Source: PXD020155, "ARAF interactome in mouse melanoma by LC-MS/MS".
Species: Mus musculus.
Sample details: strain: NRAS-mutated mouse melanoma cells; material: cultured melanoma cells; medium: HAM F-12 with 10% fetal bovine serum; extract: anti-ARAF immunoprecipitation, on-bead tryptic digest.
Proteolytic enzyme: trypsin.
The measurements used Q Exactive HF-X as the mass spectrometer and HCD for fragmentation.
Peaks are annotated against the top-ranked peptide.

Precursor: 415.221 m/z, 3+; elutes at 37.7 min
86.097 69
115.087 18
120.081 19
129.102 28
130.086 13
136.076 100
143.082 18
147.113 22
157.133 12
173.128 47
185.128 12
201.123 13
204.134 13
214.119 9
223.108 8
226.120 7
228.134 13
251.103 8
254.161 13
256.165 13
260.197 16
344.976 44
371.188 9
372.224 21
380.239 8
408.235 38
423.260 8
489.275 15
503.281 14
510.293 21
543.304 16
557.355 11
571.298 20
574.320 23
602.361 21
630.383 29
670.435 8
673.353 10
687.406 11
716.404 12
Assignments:
m/z 136.076: imm Y
m/z 86.097: imm L/I
m/z 408.235: b4
m/z 129.102: y1-H2O
m/z 147.113: y1
m/z 510.293: y4
m/z 571.298: b5
m/z 260.197: y2
m/z 543.304: a5
m/z 254.161: b2
m/z 130.086: y1-NH3
m/z 673.353: y5
m/z 380.239: a4
m/z 251.103: YS internal
m/z 223.108: YS-CO internal
m/z 423.260: y3
Sequence: RPPGYYSYLK
Confidence: 99%
Molecular formula: C60H86N14O15
Calculated mass: 1242.6397 Da
Share of listed intensity explained: 49%
Bond coverage: 7 of 9
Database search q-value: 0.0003
Source protein: Ubiquitin carboxyl-terminal hydrolase 10 (Usp10, P52479)
Organism: Mus musculus
Precursor neutral mass: 1242.641 Da
Order taken from the database: R1-P2, P3-G4